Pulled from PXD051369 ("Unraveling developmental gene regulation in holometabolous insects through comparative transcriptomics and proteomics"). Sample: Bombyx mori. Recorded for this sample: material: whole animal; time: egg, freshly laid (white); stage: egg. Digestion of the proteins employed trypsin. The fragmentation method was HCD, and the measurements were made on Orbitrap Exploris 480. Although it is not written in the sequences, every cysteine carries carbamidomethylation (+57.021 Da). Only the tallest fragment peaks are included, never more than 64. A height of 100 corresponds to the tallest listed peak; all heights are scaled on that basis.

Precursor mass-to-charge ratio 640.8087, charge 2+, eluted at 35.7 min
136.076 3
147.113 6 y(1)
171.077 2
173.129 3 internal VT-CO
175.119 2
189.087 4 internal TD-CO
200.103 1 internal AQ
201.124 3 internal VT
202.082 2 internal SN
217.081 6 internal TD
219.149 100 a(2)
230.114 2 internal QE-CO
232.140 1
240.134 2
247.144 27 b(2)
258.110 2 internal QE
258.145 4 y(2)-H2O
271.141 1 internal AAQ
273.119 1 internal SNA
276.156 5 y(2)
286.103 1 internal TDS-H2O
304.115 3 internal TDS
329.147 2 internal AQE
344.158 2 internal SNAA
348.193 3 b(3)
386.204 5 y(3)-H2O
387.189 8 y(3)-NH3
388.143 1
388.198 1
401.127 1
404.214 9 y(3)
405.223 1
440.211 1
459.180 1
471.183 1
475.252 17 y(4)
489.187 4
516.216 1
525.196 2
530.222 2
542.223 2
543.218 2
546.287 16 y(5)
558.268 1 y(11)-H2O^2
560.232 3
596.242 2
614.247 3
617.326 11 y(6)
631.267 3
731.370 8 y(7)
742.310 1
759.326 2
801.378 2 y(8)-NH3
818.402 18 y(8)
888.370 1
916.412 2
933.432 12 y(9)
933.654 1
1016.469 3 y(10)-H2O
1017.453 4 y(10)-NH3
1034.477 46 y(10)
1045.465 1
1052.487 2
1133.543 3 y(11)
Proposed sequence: FVTDSNAAAQEK
Probability: 99%
Formula: C54H85N15O21
Precursor error: -1.2 ppm
Share of listed intensity explained: 86%
Bond coverage: 11 of 11
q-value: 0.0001
Protein: TOG domain-containing protein (A0A8R2C6M2)
Location: 61-72
Species: Bombyx mori
Residues whose order the peaks leave open: none